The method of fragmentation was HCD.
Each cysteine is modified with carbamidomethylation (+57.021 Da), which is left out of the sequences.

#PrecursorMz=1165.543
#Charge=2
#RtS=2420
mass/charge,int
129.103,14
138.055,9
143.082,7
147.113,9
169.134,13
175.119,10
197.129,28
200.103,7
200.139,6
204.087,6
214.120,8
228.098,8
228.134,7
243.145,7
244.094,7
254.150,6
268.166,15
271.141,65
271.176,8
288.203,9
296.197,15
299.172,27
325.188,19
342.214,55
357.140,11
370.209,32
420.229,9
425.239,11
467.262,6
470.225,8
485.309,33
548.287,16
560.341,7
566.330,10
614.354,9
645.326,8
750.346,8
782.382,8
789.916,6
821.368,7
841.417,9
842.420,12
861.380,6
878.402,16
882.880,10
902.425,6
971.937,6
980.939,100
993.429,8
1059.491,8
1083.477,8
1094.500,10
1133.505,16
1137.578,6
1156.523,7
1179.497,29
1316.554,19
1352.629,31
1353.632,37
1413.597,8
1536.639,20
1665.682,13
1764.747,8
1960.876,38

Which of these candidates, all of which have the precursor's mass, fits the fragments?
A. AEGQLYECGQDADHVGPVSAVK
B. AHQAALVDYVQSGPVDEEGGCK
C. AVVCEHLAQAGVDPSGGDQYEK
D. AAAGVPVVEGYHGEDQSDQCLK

D fits best. The b and y ion matches total 1 for A, 1 for B, 1 for C and 21 for D.

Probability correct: 0.99
Fragment annotation: 129.103 = y1-H2O, 143.082 = b2, 147.113 = y1, 169.134 = int VP-CO, 197.129 = int VP, 200.103 = int AAG, 214.120 = b3, 228.134 = int AGV, 243.145 = a4, 244.094 = int DQ, 254.150 = int GVP, 271.141 = b4, 296.197 = int VPV, 299.172 = int AAGV, 325.188 = int AGVP, 342.214 = a5, 370.209 = b5, 420.229 = y3, 425.239 = int PVVE, 467.262 = b6, 548.287 = y4, 566.330 = b7, 645.326 = int PVVEGY, 750.346 = y6, 861.380 = y7-NH3, 878.402 = y7, 882.880 = y15(2+), 971.937 = y17-H2O(2+), 980.939 = y17(2+), 993.429 = y8, 1083.477 = b21-H2O(2+), 1094.500 = y20(2+), 1179.497 = y10, 1316.554 = y11, 1536.639 = y13, 1665.682 = y14, 1764.747 = y15, 1960.876 = y17